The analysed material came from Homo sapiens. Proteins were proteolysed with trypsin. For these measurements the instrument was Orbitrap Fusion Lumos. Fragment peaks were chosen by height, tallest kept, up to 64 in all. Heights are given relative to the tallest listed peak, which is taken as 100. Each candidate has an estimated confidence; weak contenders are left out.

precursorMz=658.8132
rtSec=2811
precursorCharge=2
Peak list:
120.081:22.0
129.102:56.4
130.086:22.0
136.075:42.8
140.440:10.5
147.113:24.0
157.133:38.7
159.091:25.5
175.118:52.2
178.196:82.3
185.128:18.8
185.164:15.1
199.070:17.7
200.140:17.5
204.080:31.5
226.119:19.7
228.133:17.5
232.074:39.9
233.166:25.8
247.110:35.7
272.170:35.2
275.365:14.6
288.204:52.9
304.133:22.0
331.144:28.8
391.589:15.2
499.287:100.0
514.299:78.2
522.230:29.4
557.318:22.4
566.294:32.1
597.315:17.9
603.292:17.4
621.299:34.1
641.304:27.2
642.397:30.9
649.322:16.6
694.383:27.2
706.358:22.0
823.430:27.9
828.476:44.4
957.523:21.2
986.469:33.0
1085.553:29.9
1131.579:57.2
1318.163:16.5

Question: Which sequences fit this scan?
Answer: C(cam)AVYEHWVPR 99%

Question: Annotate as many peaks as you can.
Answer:
y1+	175.118
y2+	272.170
y4+	557.318
y5+	694.383
y6+	823.430
y7+	986.469
y8+	1085.553
b2+	232.074
b3+	331.144
a2+	204.080
Imm-Y	136.075
Imm-W	159.091

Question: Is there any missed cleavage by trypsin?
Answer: No missed cleavages.